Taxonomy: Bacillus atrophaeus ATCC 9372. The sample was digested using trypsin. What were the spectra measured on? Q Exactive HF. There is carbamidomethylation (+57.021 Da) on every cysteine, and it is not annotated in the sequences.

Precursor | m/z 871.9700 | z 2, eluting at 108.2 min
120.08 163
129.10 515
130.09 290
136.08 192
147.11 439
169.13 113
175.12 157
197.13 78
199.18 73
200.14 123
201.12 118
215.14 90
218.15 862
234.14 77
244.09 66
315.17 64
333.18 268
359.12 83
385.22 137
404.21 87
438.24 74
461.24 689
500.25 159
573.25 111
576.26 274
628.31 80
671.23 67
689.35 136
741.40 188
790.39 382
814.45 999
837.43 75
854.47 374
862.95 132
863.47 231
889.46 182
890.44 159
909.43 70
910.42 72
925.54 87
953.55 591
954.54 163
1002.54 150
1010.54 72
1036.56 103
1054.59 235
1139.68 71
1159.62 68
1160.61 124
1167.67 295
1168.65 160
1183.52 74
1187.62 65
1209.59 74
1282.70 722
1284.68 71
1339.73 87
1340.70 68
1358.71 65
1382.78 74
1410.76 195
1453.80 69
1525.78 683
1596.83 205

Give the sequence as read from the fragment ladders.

The precursor ion (m/z 871.9700, charge 2+) has a neutral mass of 1741.925 Da.

Stepping through the y ions from the C-terminus, beginning from water plus a proton (19.018):
y1 147.11: +128.09 = K
y2 218.15: +71.04 = A
y3 333.18: +115.03 = D
y4 404.21: +71.03 = A
y5 461.24: +57.03 = G
y6 576.26: +115.02 = D
y7 689.35: +113.09 = L/I
y8 790.39: +101.04 = T
y9 889.46: +99.07 = V
y10 1002.54: +113.08 = L/I
y(n) 1358.71: +356.17 = unidentified residues
MH+ - last y ion: 384.22 = unidentified residues

b ions read from the N-terminal end; the starting point is a proton (1.007):
b(n) 385.22: +384.21 = unidentified residues
b(n) 500.25: +115.03 = D
b(n) 628.31: +128.06 = Q
b(n) 854.47: +226.16 = maybe L/I + L/I
b(n) 953.55: +99.08 = V
b(n) 1054.59: +101.04 = T
b(n) 1167.67: +113.08 = L/I
b(n) 1282.70: +115.03 = D
b(n) 1339.73: +57.03 = G
b(n) 1410.76: +71.03 = A
b(n) 1525.78: +115.02 = D
b(n) 1596.83: +71.05 = A
Subtracting water and the last b ion from MH+: 128.09 = K

b 628.31 plus y 1002.54 differs from the neutral mass plus two protons by 113.09 = L/I

These singly charged ions give only part of the sequence: (384.21 Da)DQLLVTLDGADAK. Each L may be isoleucine.

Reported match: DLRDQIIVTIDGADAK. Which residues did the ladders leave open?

384.21 Da is DLR, whose residues add up to 384.212.
Its calculated mass is 1741.921 Da, and the precursor gives 1741.925.

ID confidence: 99%
Peak assignments:
* 129.10 = y1-H2O
* 130.09 = y1-NH3
* 147.11 = y1
* 197.13 = TI-H2O internal
* 200.14 = y2-H2O
* 201.12 = a2
* 215.14 = TI internal
* 218.15 = y2
* 244.09 = DQ internal
* 315.17 = y3-H2O
* 333.18 = y3
* 359.12 = DGAD internal
* 385.22 = b3
* 404.21 = y4
* 461.24 = y5
* 500.25 = b4
* 576.26 = y6
* 628.31 = b5
* 689.35 = y7
* 790.39 = y8
* 814.45 = y15²⁺
* 854.47 = b7
* 889.46 = y9
* 925.54 = a8
* 953.55 = b8
* 1002.54 = y10
* 1054.59 = b9
* 1139.68 = a10
* 1167.67 = b10
* 1282.70 = b11
* 1339.73 = b12
* 1340.70 = y13-H2O
* 1358.71 = y13
* 1410.76 = b13
* 1525.78 = b14
* 1596.83 = b15